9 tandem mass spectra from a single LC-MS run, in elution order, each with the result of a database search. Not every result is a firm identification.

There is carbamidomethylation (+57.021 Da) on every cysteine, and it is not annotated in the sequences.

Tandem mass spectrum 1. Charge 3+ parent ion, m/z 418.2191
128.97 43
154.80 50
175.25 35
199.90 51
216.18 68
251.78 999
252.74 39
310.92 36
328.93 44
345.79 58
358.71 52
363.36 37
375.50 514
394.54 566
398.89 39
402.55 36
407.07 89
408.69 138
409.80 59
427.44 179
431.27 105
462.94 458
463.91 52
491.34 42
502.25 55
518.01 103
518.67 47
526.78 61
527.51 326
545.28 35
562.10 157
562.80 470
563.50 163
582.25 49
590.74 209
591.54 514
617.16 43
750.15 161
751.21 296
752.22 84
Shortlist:
1. AGAQ[Deamidated]AHVDAGAKR (90%)
2. AGAQAHVDAGAKR at M+1 (5%)
Either deamidation, or the instrument picked a heavier isotope.
Fragment matches, taking the likeliest candidate: 128.97 [b2] | 175.25 [y1] | 199.90 [b3] | 216.18 [y4^2] | 251.78 [y5^2] | 328.93 [b4] | 358.71 [y7^2] | 375.50 [y11^3] | 394.54 [y12^3] | 427.44 [y8^2] | 431.27 [y4] | 462.94 [y9^2] | 502.25 [y5] | 527.51 [y10^2] | 562.80 [y11^2] | 591.54 [y12^2] | 617.16 [y6] | 751.21 [b8] | 752.22 [b8+i]

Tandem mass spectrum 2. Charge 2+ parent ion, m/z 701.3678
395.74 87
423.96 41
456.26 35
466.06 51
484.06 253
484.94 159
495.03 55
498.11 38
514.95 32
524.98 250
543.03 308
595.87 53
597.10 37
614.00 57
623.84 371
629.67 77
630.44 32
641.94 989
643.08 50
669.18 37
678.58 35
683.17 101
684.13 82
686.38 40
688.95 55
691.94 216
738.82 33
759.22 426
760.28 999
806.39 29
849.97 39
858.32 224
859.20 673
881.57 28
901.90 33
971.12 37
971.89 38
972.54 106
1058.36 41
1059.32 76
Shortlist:
1. AAAESIVPN[Deamidated]TTGAAK (60%)
2. something else (40%)
Fragment matches: 514.95 [a6] | 524.98 [b6-H2O] | 543.03 [b6] | 641.94 [b7] | 643.08 [b7+i] | 691.94 [precursor-H2O^2] | 760.28 [y8] | 859.20 [y9] | 972.54 [y10] | 1059.32 [y11]

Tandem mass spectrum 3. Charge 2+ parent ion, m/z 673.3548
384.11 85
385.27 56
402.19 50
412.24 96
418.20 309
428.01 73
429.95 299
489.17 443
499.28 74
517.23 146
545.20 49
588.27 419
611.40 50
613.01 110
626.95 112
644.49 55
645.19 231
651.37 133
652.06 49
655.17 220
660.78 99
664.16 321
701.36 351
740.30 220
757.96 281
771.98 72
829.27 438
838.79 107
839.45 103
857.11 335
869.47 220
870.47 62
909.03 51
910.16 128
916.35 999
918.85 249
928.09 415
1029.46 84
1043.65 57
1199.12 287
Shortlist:
1. GGSDISGAIVAN[Deamidated]GVK (95%)
Fragment matches: 402.19 [a5] | 418.20 [y4] | 429.95 [b5] | 489.17 [y5] | 499.28 [b6-H2O] | 517.23 [b6] | 588.27 [y6] | 626.95 [b8-H2O] | 645.19 [b8] | 664.16 [precursor-H2O^2] | 701.36 [y7] | 740.30 [b9-H2O] | 829.27 [y9] | 839.45 [b10-H2O] | 857.11 [b10] | 910.16 [b11-H2O] | 916.35 [y10] | 928.09 [b11] | 1029.46 [y11]

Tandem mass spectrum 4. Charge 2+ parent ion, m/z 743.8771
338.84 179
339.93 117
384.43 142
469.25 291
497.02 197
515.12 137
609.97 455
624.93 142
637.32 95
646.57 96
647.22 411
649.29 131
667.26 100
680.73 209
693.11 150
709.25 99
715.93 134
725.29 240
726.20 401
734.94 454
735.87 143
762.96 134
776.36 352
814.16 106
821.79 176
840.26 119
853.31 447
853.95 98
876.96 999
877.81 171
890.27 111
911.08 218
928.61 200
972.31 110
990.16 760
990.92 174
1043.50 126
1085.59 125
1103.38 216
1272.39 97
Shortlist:
1. YGYILTEN[Deamidated]GTGAVK (75%)
2. something else (25%)
Fragment matches: 497.02 [b4] | 515.12 [y6-NH3] | 609.97 [b5] | 647.22 [y7] | 693.11 [b6-H2O] | 734.94 [precursor-H2O^2] | 776.36 [y8] | 840.26 [b7] | 876.96 [y9] | 877.81 [y9+i] | 972.31 [y10-H2O] | 990.16 [y10] | 1103.38 [y11]

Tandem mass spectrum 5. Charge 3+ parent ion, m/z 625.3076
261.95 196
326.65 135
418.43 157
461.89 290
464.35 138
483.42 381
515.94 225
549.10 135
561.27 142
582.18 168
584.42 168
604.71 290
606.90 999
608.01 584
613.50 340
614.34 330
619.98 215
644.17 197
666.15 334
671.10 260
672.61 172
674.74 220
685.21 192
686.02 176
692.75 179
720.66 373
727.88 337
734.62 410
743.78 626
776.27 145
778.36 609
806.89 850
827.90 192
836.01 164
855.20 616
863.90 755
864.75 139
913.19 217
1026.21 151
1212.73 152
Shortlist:
1. FNGDVEVKDGFFTVN[Deamidated]GK (95%)
Fragment matches: 261.95 [b2] | 418.43 [y4] | 604.71 [b11^2] | 606.90 [y11^2] | 644.17 [b6-H2O] | 666.15 [y6] | 720.66 [y13^2] | 778.36 [y14^2 or b14^2] | 806.89 [y15^2] | 836.01 [b15^2] | 863.90 [y16^2] | 1212.73 [y11]

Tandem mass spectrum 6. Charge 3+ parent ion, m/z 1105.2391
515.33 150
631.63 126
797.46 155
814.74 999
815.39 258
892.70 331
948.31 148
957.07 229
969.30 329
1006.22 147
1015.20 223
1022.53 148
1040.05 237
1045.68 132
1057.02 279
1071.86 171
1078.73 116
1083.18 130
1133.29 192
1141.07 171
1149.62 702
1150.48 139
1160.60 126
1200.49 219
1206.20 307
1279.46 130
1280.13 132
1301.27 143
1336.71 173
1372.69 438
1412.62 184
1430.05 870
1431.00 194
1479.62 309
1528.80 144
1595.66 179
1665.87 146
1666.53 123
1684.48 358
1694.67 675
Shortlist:
1. GLAIVDADM[Oxidation]IGQTVQGVPVVATDDTLHEYLR at M+1 (90%)
Fragment matches: 631.63 [y10^2] | 814.74 [y14^2] | 892.70 [y16^2] | 957.07 [y17^2] | 1006.22 [y18^2] | 1015.20 [b10] | 1057.02 [y19^2] | 1149.62 [y21^2] | 1200.49 [b12] | 1206.20 [y22^2] | 1279.46 [y23^2] | 1301.27 [b13] | 1336.71 [y24^2] | 1372.69 [y25^2] | 1430.05 [y26^2] | 1479.62 [y27^2] | 1666.53 [b17-H2O] | 1684.48 [b17]

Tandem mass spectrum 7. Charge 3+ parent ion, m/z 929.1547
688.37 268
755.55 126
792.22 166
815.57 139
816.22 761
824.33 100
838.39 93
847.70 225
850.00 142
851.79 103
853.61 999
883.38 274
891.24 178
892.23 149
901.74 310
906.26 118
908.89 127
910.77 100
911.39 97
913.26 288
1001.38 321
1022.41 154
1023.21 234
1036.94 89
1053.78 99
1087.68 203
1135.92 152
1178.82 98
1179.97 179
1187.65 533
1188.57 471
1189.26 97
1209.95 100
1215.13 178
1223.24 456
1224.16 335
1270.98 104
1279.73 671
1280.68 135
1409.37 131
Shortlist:
1. LIIASNENKVLVDFFETGAYDRNR at M+1 (90%)
Fragment matches: 688.37 [y11^2] | 792.22 [y20^3] | 816.22 [y21^3] | 838.39 [b8-NH3] | 853.61 [y22^3] | 891.24 [y23^3] | 901.74 [y15^2] | 1022.41 [y17^2 or b19-H2O^2] | 1187.65 [y20^2] | 1223.24 [y21^2] | 1279.73 [y22^2]

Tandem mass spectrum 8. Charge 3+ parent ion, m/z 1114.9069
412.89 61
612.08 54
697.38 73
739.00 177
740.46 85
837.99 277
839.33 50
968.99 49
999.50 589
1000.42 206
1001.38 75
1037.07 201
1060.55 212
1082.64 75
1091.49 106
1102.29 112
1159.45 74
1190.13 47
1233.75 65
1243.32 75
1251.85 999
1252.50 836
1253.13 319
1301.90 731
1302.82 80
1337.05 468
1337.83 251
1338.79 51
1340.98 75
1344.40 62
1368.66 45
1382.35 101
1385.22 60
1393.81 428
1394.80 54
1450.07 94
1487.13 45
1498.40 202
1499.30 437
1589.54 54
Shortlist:
1. ACLPILAVPTTSGTAAEVTINYVITDEN[Deamidated]NHR at M+1 (30%)
2. ACLPILAVPTTSGTAAEVTINYVITDENN[Deamidated]HR at M+1 (30%)
3. ACLPILAVPTTSGTAAEVTINYVITDENNHR at M+2 (25%)
4. ACLPILAVPTTSGTAAEVTIN[Deamidated]YVITDENNHR at M+1 (5%)
Either deamidation, or the instrument picked a heavier isotope.
Fragment matches, taking the likeliest candidate: 739.00 [b7] | 837.99 [b8] | 999.50 [y28^3 or y8] | 1252.50 [y23^2] | 1301.90 [y24^2] | 1382.35 [b14] | 1393.81 [y26^2] | 1499.30 [y28^2] | 1589.54 [y13]

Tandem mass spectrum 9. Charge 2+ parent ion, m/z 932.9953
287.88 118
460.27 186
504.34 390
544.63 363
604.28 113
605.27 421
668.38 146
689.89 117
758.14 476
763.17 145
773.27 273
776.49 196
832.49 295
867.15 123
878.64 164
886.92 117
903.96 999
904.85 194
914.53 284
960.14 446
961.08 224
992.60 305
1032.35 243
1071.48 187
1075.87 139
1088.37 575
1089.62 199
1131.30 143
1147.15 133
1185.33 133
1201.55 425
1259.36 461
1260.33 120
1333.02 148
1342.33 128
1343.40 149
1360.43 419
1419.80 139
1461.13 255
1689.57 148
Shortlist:
1. LSLMSMIQGANITTDLR at M+1 (99%)
Fragment matches: 287.88 [y2] | 504.34 [y4] | 544.63 [y10^2] | 605.27 [y5] | 758.14 [b7-H2O] | 776.49 [b7] | 832.49 [y7 or y15^2] | 867.15 [y16-H2O^2] | 960.14 [y9] | 961.08 [y9+i] | 1032.35 [b10] | 1071.48 [y10-NH3] | 1088.37 [y10] | 1201.55 [y11] | 1259.36 [b12] | 1260.33 [b12+i] | 1360.43 [b13] | 1419.80 [y13] | 1689.57 [b16]

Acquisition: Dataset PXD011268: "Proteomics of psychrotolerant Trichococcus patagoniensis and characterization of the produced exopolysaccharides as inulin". Sample organism: Trichococcus patagoniensis. Conditions of this sample: strain: DSM 18806T; material: cells; treatment: growth at 30 °C; extract: French press lysate, in-gel tryptic digest; fraction: gel slice b. Digestion protease: trypsin. Instrument = LTQ Orbitrap; fragmentation = CID. Fragment masses are of low resolution, good to about 0.5 m/z.